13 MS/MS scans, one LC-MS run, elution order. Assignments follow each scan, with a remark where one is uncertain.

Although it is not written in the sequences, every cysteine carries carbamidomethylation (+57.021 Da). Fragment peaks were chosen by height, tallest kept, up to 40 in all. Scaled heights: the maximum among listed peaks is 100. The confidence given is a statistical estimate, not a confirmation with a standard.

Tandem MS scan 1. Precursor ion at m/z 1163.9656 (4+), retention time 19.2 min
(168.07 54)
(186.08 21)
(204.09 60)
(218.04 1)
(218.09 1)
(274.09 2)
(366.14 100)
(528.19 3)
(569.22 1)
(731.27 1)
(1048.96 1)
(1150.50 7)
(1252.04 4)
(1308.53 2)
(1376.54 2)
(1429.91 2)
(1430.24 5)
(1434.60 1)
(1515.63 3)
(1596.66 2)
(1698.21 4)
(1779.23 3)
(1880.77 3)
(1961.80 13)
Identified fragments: none
Candidate: no reliable match

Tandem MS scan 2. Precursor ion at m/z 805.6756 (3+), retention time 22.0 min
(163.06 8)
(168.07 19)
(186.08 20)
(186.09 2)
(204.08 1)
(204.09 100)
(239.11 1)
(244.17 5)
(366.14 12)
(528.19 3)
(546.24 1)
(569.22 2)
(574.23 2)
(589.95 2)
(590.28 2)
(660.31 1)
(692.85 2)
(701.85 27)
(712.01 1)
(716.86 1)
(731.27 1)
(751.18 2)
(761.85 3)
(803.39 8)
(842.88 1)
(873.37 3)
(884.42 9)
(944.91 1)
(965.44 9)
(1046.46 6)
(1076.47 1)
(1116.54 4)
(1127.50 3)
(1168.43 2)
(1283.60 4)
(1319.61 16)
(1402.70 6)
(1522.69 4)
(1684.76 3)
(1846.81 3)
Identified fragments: 168.07 ox HexNAc-2H2O, 186.08 ox HexNAc-H2O, 204.09 ox HexNAc, 244.17 y2, 366.14 ox HexHexNAc, 528.19 ox Hex2HexNAc, 546.24 a5, 574.23 b5, 660.31 Y1^2, 761.85 Y2^2, 842.88 Y3^2, 873.37 b8, 1116.54 Y0, 1319.61 Y1, 1522.69 Y2, 1684.76 Y3, 1846.81 Y4
Candidate: N[+1298.4760]ECGILADPK
Est. probability: 90%

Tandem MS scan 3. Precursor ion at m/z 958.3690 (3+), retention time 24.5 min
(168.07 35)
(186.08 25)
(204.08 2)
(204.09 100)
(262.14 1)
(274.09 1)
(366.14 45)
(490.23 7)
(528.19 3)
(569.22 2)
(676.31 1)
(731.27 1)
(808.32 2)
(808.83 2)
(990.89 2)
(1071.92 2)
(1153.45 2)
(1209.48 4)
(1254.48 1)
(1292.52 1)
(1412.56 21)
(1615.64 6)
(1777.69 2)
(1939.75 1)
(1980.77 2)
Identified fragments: 168.07 ox HexNAc-2H2O, 186.08 ox HexNAc-H2O, 204.09 ox HexNAc, 262.14 y2, 366.14 ox HexHexNAc, 490.23 y4, 528.19 ox Hex2HexNAc, 676.31 y5, 808.32 Y2^2, 808.83 Y2^2 iso1, 1209.48 Y0, 1412.56 Y1, 1615.64 Y2, 1777.69 Y3, 1939.75 Y4
Candidate: VN[+1663.6082]CCWPMDK
Est. probability: 90%

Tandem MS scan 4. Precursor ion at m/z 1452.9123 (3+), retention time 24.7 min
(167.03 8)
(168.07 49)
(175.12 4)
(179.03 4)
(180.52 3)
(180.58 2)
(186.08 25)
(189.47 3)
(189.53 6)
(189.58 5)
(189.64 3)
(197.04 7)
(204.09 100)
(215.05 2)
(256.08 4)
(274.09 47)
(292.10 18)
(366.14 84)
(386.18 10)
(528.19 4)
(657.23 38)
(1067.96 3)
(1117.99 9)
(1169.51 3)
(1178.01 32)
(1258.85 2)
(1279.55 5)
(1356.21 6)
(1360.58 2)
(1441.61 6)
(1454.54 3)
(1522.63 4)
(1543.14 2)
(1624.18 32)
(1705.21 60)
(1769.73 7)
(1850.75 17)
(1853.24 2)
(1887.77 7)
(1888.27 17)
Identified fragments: none
Candidate: no reliable match

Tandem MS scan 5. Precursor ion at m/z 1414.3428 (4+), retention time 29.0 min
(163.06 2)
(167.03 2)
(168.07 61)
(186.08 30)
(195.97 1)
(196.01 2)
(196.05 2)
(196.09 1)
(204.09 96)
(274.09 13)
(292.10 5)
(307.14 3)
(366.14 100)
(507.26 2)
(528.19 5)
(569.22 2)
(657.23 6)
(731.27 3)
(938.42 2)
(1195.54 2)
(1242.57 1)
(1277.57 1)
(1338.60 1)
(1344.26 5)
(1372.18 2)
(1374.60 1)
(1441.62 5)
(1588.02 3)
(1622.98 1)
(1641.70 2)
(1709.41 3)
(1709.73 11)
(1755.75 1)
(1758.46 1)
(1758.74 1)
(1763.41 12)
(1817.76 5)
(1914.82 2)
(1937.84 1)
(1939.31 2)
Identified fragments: none
Candidate: unidentified

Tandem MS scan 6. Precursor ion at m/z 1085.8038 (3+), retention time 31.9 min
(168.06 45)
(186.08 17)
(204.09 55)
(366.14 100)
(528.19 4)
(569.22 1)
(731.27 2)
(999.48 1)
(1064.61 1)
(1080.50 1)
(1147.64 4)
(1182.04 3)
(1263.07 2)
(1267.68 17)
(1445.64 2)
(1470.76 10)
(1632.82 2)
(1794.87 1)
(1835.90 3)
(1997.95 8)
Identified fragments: none
Candidate: no reliable match

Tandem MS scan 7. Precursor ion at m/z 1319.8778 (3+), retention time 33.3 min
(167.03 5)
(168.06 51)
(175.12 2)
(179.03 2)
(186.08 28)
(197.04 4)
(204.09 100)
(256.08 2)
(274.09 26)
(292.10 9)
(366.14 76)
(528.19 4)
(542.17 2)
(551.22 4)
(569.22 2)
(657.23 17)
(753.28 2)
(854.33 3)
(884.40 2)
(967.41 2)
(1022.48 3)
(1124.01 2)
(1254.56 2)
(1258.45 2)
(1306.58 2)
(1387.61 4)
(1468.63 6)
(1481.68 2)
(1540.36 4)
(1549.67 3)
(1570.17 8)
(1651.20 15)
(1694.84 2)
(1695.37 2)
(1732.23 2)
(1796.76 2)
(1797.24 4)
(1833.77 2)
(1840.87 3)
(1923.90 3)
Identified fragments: 168.06 ox HexNAc-2H2O, 175.12 y1, 186.08 ox HexNAc-H2O, 204.09 ox HexNAc, 274.09 ox NeuAc-H2O, 292.10 ox NeuAc, 366.14 ox HexHexNAc, 528.19 ox Hex2HexNAc, 551.22 y4, 657.23 ox HexHexNAcNeuAc, 753.28 y6, 854.33 y7, 967.41 y8, 1022.48 Y1^2, 1124.01 Y2^2, 1254.56 y11, 1840.87 Y0
Candidate: YLPVN[+2116.7564]SSLLTSDCSER
Est. probability: 90%

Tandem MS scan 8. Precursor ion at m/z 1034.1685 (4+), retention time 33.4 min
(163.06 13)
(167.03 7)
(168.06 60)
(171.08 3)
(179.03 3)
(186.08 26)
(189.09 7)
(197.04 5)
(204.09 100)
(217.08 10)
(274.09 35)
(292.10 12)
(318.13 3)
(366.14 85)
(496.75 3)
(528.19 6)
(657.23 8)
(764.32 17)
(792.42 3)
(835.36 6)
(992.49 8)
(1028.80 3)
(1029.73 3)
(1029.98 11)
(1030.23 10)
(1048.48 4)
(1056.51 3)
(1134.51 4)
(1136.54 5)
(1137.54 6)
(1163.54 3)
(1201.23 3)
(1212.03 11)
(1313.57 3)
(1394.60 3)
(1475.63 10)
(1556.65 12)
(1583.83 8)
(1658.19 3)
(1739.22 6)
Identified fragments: none
Candidate: no peptide assigned

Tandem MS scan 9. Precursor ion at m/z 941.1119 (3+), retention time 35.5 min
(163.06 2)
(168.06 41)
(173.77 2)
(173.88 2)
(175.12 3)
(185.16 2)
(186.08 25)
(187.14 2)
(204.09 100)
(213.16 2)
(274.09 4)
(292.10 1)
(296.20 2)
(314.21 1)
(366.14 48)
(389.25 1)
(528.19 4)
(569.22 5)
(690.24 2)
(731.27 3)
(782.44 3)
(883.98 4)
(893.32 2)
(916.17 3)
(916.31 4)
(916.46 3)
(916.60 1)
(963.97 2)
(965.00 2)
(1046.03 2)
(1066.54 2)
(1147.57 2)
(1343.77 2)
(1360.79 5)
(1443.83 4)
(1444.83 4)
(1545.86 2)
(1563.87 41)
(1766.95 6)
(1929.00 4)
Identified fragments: 168.06 ox HexNAc-2H2O, 175.12 y1, 185.16 a2, 186.08 ox HexNAc-H2O, 204.09 ox HexNAc, 213.16 b2, 296.20 b3-H2O, 314.21 b3, 366.14 ox HexHexNAc, 389.25 y3, 528.19 ox Hex2HexNAc, 782.44 Y1^2, 883.98 Y2^2, 965.00 Y3^2, 1046.03 Y4^2, 1360.79 Y0, 1563.87 Y1, 1766.95 Y2, 1929.00 Y3
Candidate: VITVQVANFTLR with an N-glycan of about 1461 Da, composition not settled
Est. probability: 90%

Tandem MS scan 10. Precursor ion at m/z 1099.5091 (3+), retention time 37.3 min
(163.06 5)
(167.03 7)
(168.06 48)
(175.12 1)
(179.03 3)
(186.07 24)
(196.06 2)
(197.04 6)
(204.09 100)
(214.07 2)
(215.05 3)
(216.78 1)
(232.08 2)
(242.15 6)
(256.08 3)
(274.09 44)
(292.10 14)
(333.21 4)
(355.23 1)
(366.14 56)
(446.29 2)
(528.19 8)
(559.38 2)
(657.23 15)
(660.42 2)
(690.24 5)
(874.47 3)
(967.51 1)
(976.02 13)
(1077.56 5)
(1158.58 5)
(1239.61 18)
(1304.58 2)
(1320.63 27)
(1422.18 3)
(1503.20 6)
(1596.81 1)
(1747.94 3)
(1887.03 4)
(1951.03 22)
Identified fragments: 168.06 ox HexNAc-2H2O, 186.07 ox HexNAc-H2O, 204.09 ox HexNAc, 242.15 b2, 274.09 ox NeuAc-H2O, 292.10 ox NeuAc, 333.21 y3, 355.23 b3, 366.14 ox HexHexNAc, 446.29 y4, 528.19 ox Hex2HexNAc, 559.38 y5, 657.23 ox HexHexNAcNeuAc, 660.42 y6, 874.47 Y0^2, 976.02 Y1^2, 1077.56 Y2^2, 1158.58 Y3^2, 1239.61 Y4^2, 1320.63 Y5^2, 1747.94 Y0, 1951.03 Y1
Candidate: LQLSNGN[+1548.5448]M[+15.9949]TLTLLSVK
Est. probability: 90%

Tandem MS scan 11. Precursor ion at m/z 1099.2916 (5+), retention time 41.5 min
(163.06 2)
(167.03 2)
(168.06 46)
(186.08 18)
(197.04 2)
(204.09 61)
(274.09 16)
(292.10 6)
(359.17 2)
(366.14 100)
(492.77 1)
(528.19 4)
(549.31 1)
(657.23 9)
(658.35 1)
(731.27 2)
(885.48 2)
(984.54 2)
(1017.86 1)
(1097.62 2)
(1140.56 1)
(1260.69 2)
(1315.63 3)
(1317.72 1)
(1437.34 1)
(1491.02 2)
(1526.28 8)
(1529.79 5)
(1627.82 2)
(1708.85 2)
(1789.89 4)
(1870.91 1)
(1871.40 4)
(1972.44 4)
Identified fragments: 168.06 ox HexNAc-2H2O, 186.08 ox HexNAc-H2O, 204.09 ox HexNAc, 274.09 ox NeuAc-H2O, 292.10 ox NeuAc, 359.17 b3, 366.14 ox HexHexNAc, 492.77 b9^2, 528.19 ox Hex2HexNAc, 549.31 b10^2, 657.23 ox HexHexNAcNeuAc, 658.35 b6, 885.48 b8, 984.54 b9, 1017.86 Y1^3, 1097.62 b10, 1260.69 b11, 1317.72 b12, 1526.28 Y1^2, 1529.79 b14, 1627.82 Y2^2, 1708.85 Y3^2, 1789.89 Y4^2, 1870.91 Y5^2, 1871.40 Y5^2 iso1
Candidate: RSDSVILNVLYGPDAPTISPLN[+2643.9414]TSYR
Est. probability: 90%

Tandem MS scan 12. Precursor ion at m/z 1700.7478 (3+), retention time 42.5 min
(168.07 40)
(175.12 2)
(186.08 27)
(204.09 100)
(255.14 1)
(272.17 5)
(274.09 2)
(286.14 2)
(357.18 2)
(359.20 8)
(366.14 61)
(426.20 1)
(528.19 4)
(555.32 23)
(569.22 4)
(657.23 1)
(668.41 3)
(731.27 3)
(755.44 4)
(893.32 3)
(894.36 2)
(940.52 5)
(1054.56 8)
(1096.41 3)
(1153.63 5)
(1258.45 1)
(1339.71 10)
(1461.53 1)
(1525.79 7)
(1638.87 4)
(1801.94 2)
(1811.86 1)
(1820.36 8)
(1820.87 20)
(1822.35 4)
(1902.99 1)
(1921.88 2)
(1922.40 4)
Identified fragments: 168.07 ox HexNAc-2H2O, 175.12 y1, 186.08 ox HexNAc-H2O, 204.09 ox HexNAc, 255.14 y2-NH3, 272.17 y2, 286.14 b3, 357.18 b4, 359.20 y3, 366.14 ox HexHexNAc, 426.20 int(PEAQ), 528.19 ox Hex2HexNAc, 555.32 y5, 668.41 y6, 755.44 y7, 894.36 b8, 940.52 y9, 1054.56 y10, 1153.63 y11, 1339.71 y12, 1525.79 y13, 1638.87 y14, 1801.94 y15, 1820.36 Y1^2, 1820.87 Y1^2 iso1, 1902.99 y16, 1921.88 Y2^2, 1922.40 Y2^2 iso1
Candidate: DAVAFTCEPEAQN[+1663.6082]TTYLWWVNGQSLPVSPR
Est. probability: 90%

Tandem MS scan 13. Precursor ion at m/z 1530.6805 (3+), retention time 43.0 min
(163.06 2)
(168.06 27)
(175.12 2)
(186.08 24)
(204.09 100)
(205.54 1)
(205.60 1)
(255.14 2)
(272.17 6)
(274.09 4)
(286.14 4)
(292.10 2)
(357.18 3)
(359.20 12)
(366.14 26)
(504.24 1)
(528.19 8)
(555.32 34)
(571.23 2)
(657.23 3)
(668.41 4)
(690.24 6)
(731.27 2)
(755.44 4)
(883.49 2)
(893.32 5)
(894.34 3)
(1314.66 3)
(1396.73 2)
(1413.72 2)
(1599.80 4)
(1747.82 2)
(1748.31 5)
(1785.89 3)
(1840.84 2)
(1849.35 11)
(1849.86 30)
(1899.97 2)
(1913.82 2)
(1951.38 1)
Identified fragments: 168.06 ox HexNAc-2H2O, 175.12 y1, 186.08 ox HexNAc-H2O, 204.09 ox HexNAc, 255.14 y2-NH3, 272.17 y2, 286.14 b3, 357.18 b4, 359.20 y3, 366.14 ox HexHexNAc, 504.24 b5, 528.19 ox Hex2HexNAc, 555.32 y5, 571.23 int(PETQD), 668.41 y6, 755.44 y7, 883.49 y8, 1396.73 y12, 1747.82 Y0^2, 1748.31 Y0^2 iso1, 1849.35 Y1^2, 1849.86 Y1^2 iso1
Candidate: DAVAFTCEPETQDATYLWWVNNQSLPVSPR carrying about 1095 Da of N-glycan of unsettled composition
Est. probability: 90%

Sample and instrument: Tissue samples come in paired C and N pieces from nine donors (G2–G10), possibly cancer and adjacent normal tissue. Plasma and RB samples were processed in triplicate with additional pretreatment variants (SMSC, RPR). The digest was prepared with trypsin. Precursors were fragmented using HCD.